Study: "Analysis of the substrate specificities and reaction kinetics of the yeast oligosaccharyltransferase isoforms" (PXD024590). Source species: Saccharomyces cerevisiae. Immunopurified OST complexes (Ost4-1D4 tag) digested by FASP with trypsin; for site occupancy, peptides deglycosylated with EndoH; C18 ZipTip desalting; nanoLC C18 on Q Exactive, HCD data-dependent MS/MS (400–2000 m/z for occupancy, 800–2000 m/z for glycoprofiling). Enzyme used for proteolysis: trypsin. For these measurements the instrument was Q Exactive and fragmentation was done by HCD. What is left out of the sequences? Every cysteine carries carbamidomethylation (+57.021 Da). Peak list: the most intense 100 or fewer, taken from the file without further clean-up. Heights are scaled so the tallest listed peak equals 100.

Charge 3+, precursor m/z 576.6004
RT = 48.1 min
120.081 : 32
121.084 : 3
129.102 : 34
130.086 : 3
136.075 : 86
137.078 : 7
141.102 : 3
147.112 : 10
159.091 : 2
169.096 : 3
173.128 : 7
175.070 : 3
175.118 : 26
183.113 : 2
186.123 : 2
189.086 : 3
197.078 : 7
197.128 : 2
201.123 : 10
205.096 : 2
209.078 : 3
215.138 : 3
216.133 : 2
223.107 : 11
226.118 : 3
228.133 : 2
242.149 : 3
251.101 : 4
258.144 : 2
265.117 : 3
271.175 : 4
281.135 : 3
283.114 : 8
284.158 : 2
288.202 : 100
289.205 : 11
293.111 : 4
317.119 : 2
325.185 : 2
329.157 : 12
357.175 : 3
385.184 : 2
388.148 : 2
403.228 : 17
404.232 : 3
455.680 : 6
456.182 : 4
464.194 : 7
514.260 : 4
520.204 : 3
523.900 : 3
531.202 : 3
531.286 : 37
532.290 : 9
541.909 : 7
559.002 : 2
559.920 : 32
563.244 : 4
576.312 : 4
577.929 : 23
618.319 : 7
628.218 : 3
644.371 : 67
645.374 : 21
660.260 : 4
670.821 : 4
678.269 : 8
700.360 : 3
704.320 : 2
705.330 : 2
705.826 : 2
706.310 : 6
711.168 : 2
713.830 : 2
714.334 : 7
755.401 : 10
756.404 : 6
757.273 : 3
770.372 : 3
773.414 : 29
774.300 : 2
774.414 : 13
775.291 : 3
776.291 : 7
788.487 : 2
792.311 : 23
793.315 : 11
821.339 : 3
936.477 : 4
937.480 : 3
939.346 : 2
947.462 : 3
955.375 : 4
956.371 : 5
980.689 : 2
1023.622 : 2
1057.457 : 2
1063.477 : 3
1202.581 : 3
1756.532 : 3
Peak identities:
* 175.118 = y1
* 288.202 = y2
* 403.228 = y3
* 531.286 = y4
* 644.371 = y5
* 773.414 = y6
* 936.477 = y7
* 205.096 = b2
* 563.244 = b5
* 678.269 = b6
* 792.311 = b7
* 955.375 = b8
* 271.175 = y2-NH3
* 514.260 = y4-NH3
* 755.401 = y6-H2O
* 660.260 = b6-H2O
* 774.300 = b7-H2O
* 775.291 = b7-NH3
* 388.148 = b7-NH3^2+
* 186.123 = internal GK
* 242.149 = internal LQ
* 265.117 = internal YE-CO
* 293.111 = internal YE
* 357.175 = internal LQD
* 120.081 = imm F
* 136.075 = imm Y
* 121.084 = imm F iso1
* 137.078 = imm Y iso1
* 289.205 = y2 iso1
* 404.232 = y3 iso1
* 532.290 = y4 iso1
* 645.374 = y5 iso1
* 756.404 = y6-H2O iso1
* 774.414 = y6 iso1
* 793.315 = b7 iso1
* 937.480 = y7 iso1
Hits:
1. FGKDDDNYELQDIR 99%
Chemical formula: C74H110N20O28; Calculated monoisotopic mass: 1726.7798 Da; Precursor mass error: -0.3 ppm; Intensity explained: 63%; Bonds covered: 10 of 13; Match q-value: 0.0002; Protein match: Protein SKG6 (SKG6, P32900); Protein positions: 320-333; Species: Saccharomyces cerevisiae; Residues the ladder does not order: F1-G2, K3-D5